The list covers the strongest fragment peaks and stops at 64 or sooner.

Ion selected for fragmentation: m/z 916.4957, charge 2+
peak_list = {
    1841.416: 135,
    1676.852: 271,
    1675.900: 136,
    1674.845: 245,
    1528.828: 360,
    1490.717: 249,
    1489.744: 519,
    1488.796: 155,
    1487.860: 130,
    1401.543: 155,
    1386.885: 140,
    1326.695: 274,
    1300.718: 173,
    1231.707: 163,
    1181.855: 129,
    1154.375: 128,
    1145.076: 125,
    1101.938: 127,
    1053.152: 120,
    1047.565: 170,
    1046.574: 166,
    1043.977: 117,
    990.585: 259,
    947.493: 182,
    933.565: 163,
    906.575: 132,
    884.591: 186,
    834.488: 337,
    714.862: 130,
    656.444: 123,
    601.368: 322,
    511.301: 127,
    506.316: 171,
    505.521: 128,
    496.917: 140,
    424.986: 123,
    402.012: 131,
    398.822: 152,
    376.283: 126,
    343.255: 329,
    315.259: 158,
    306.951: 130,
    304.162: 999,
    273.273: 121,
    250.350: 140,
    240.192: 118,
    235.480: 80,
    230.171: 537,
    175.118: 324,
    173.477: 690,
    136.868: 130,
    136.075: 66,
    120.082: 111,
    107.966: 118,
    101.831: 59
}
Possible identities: {"(+229.16)-LYGGTLVGYFLDER": 0.99}
Elemental formula: C83[13C]4H131N18[15N]O24
Calculated monoisotopic mass: 1830.9719 Da
Error: +2.7 ppm
Matched intensity: 40%
Cleavages seen: 8 of 13
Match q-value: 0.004
Fragment ions:
  120.082 Imm-F
  136.075 Imm-Y
  175.118 y1
  230.171 whole tag
  304.162 y2
  315.259 a1
  343.255 b1
  506.316 b2
  834.488 b6
  933.565 b7
  990.585 b8
  1300.718 b10
  1489.744 y13
  1528.828 b12

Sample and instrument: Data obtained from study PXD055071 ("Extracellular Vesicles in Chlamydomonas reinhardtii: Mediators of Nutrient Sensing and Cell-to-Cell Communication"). The sample was taken from Chlamydomonas reinhardtii. Conditions of this sample: material: extracellular vesicles from culture medium. Peptides were produced with trypsin as the protease. Which instrument and fragmentation? Orbitrap Fusion and HCD.